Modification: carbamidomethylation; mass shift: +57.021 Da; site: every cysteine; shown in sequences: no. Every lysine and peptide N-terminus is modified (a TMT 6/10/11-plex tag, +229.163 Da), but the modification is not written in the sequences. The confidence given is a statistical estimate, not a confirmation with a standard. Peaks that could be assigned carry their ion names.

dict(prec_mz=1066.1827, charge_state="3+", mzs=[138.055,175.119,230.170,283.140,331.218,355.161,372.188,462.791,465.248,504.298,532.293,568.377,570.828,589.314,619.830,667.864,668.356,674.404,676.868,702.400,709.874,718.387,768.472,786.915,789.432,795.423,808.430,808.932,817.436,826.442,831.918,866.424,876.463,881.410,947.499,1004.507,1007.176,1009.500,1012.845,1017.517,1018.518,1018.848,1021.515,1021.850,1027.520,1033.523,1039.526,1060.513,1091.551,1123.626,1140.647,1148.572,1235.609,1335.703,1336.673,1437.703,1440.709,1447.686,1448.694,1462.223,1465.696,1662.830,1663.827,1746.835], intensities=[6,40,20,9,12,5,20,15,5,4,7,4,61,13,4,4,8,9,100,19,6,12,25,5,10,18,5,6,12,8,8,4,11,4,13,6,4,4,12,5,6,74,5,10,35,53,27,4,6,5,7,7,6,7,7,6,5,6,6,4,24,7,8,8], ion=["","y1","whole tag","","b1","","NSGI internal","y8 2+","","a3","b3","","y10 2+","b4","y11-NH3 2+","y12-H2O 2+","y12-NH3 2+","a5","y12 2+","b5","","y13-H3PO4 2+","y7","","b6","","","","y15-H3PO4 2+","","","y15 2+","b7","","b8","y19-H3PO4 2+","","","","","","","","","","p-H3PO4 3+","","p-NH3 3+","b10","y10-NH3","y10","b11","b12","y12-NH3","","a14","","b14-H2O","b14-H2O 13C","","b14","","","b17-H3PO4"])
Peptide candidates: {"TNSGISSASGGSTEPTT(ph)PDSERPAQALLR": "98%"}
Mods: phosphorylation on T17
Formula: C125[13C]4H216N38[15N]O53P
Monoisotopic mass: 3195.5248 Da
Share of listed intensity explained: 66%
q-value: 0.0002
Residues the ladder does not order: N2-S3, S9-G10, T13-E14, P15-T17, P18-D19, S20-E21, P23-L28

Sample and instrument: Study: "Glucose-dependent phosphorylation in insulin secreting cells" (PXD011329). The sample was sourced from Rattus norvegicus. Conditions of this sample: strain: INS-1E; material: cell lysate; medium: Krebs-Ringer bicarbonate HEPES buffer; extract: TiO2 phosphopeptide-enriched; multiplexed conditions: high glucose 16.7 mM and low glucose 2.5 mM at 5, 30 and 60 min. Proteins were proteolysed with trypsin. Which instrument? LTQ Orbitrap Elite.